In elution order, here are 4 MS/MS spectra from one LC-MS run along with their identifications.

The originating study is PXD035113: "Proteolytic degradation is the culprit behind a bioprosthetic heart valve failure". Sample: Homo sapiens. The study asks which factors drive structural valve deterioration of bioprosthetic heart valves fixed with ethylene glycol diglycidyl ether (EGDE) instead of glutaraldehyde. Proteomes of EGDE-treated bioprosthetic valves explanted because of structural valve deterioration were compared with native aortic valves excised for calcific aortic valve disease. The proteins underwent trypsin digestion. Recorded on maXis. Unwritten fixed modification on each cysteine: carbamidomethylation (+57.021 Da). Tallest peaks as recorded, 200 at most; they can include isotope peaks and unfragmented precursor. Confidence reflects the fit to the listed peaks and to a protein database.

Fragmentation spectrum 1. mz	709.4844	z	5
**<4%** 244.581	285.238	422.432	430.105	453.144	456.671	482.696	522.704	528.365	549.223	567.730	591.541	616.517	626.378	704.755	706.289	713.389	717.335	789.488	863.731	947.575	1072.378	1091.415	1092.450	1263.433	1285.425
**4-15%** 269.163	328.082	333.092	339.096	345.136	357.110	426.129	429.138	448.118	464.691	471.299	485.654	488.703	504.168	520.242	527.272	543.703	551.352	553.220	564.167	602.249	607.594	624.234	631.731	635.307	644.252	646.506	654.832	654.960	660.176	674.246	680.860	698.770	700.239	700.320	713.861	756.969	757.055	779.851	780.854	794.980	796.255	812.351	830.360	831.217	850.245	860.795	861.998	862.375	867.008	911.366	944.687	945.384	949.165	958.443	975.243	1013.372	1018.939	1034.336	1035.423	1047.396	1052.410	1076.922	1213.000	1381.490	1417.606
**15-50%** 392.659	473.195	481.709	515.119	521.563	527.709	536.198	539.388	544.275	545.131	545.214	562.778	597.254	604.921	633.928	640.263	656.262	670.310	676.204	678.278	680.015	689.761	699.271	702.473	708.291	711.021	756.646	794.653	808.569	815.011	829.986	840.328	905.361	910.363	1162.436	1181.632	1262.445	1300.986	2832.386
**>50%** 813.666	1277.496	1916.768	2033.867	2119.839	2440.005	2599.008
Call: LRCNGDNDCGDFSDEDDCESEPRPPCRDR
How sure: 0.90
Lower-ranked matches: none in contention
Elemental formula: C135H207N47O58S4
Measured neutral mass: 3542.386 Da
Assigned peaks:
* 527.272 = y8^2
* 635.307 = y10^2
* 779.851 = y12^2
* 520.242 = y12^3
* 678.278 = y16^3
* 2119.839 = y17
* 794.653 = y19^3
* 813.666 = y20^3
* 2599.008 = y21
* 867.008 = y21^3
* 905.361 = y22^3
* 544.275 = b4
* 830.360 = b7
* 945.384 = b8
* 473.195 = b8^2
* 553.220 = b9^2
* 1162.436 = b10
* 812.351 = b7-H2O
* 464.691 = b8-NH3^2
* 1285.425 = b22-H2O^2
* 448.118 = DCGD internal

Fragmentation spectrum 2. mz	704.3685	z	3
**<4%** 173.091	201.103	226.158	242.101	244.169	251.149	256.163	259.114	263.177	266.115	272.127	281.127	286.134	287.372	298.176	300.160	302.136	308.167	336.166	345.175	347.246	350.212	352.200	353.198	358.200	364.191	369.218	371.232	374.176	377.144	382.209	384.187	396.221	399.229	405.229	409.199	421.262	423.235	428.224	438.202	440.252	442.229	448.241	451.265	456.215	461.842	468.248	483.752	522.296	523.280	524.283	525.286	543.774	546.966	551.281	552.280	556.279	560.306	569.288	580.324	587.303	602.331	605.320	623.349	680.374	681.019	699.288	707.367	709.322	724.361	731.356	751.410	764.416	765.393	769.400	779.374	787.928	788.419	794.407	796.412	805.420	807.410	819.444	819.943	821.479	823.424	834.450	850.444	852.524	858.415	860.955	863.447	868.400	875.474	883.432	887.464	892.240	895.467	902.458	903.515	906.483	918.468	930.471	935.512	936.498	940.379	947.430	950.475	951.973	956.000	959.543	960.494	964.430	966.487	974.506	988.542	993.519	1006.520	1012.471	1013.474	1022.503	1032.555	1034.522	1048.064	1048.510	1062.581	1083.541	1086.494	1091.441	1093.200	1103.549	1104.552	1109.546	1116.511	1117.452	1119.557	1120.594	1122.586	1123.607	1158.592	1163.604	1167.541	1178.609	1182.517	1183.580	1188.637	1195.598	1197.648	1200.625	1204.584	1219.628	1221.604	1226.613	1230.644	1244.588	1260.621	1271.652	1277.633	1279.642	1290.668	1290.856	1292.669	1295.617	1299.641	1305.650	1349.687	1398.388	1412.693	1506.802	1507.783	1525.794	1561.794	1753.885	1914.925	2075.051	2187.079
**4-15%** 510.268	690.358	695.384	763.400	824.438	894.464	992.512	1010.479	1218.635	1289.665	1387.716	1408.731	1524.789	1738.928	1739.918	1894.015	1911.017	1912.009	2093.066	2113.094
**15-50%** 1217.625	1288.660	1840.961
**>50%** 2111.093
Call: SIM[+15.9949]KKSPFSGPTDPRPPPR
How sure: 0.90
Lower-ranked matches: none in contention
Elemental formula: C93H151N27O27S
Measured neutral mass: 2110.084 Da
Assigned peaks:
* 369.218 = y3
* 834.450 = y7
* 935.512 = y8
* 1032.555 = y9
* 1911.017 = y17
* 956.000 = y17^2
* 788.419 = b7
* 468.248 = b8^2
* 1277.633 = b12
* 823.424 = b15^2
* 352.200 = y3-NH3
* 1305.650 = y12-H2O
* 918.468 = b8-NH3
* 1158.592 = b11-H2O
* 1260.621 = b12-NH3
* 960.494 = b18-NH3^2
* 2111.093 = prec
* 1912.009 = y17 13C

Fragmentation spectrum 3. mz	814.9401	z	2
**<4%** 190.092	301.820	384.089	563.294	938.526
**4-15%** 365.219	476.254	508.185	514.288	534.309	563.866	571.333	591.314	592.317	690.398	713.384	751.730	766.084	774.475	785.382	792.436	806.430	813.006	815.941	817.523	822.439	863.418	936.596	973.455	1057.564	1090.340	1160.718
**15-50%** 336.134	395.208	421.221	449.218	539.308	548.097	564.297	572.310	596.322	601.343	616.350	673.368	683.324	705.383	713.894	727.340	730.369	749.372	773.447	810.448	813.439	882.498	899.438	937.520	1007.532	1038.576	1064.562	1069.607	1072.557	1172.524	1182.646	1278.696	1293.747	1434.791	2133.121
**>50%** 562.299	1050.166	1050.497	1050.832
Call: [-17.0265]-QSHILWALTGHVQR
How sure: 0.90
Lower-ranked matches: none in contention
Elemental formula: C74H113N23O19
Measured neutral mass: 1627.866 Da
Assigned peaks:
* 539.308 = y4
* 596.322 = y5
* 810.448 = y7
* 1293.747 = y11
* 336.134 = b3
* 449.218 = b4
* 562.299 = b5
* 792.436 = y7-H2O
* 730.369 = b6-H2O
* 1072.557 = b10-H2O
* 421.221 = a4
* 534.309 = a5
* 806.430 = prec-NH3^2
* 395.208 = TGHV internal

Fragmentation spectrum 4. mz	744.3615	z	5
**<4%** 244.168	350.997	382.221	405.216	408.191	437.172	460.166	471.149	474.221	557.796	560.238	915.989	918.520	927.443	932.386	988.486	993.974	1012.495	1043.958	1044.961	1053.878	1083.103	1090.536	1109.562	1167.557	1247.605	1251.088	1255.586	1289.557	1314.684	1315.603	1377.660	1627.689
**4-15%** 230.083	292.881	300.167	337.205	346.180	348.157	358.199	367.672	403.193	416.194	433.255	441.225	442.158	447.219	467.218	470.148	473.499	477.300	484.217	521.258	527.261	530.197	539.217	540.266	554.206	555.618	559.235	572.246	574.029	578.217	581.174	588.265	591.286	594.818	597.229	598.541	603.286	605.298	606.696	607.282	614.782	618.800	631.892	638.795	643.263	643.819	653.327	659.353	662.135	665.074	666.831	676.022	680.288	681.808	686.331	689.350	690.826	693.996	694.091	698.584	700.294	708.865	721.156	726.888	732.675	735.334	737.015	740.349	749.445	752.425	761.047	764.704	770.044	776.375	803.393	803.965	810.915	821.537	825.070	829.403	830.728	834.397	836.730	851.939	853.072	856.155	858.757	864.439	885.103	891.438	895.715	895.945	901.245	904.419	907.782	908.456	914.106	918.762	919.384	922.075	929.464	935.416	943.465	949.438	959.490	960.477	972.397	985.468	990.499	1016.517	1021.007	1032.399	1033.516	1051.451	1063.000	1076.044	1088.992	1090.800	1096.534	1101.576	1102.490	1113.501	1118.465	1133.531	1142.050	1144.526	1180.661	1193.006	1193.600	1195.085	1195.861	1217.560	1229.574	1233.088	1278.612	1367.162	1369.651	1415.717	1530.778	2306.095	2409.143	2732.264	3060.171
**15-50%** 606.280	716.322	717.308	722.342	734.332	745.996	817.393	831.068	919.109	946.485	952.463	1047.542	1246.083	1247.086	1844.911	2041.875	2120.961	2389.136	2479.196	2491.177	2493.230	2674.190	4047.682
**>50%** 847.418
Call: TPGIWLLHCHVTDHIHAGMETTYTVLQNEDTK
How sure: 0.90
Lower-ranked matches: none in contention
Elemental formula: C163H249N45O51S2
Measured neutral mass: 3716.771 Da
Assigned peaks:
* 606.280 = y5
* 734.332 = y6
* 367.672 = y6^2
* 847.418 = y7
* 946.485 = y8
* 1047.542 = y9
* 918.520 = b8
* 1314.684 = b11
* 1415.717 = b12
* 1530.778 = b13
* 834.397 = b14^2
* 959.490 = b16^2
* 2306.095 = b20
* 836.730 = b22^3
* 474.221 = y4-H2O
* 588.265 = y5-H2O
* 716.322 = y6-H2O
* 717.308 = y6-NH3
* 829.403 = y7-H2O
* 929.464 = y8-NH3
* 1144.526 = b20-H2O^2
* 2389.136 = b21-H2O
* 1195.085 = b21-H2O^2
* 1377.660 = b24-H2O^2
* 460.166 = NEDT internal
* 467.218 = TTYT internal
* 607.282 = y5 13C
* 735.334 = y6 13C